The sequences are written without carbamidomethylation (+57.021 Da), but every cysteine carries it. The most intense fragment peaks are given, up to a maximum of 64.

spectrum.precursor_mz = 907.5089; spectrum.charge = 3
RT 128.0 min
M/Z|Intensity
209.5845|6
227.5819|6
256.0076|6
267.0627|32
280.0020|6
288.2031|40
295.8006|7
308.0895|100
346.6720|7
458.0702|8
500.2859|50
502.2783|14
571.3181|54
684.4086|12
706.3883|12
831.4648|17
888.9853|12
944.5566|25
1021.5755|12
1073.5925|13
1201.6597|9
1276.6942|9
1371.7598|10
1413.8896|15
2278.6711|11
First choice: HQLDLVTTLSQLGLQELFLAPDLR, 90%
Formula: C123H202N32O37 | Monoisotopic mass: 2719.4909 Da | Mass error: +5.1 ppm | Backbone bonds with an ion: 11 of 23 | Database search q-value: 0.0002 | Measured neutral mass: 2719.505 Da | Stretches of unproven order: H1-V6, T7-L9, S10-L12, G13-L14, P21-D22, L23-R24
Peak identities:
y(5) 571.32
y(4) 500.29
y(2) 288.20
y(8) 944.56
y(7) 831.46
b(9)-18^2 502.28
y(9) 1073.59
b(6) 706.39
b(16)^2 888.99
y(6) 684.41
b(9) 1021.58
y(12) 1371.76
y(10) 1201.66

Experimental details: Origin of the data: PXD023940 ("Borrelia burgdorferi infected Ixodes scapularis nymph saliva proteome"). Sample conditions: organism: Ixodes scapularis; material: saliva. Proteins were subjected to digestion with trypsin. These spectra were measured on Q Exactive.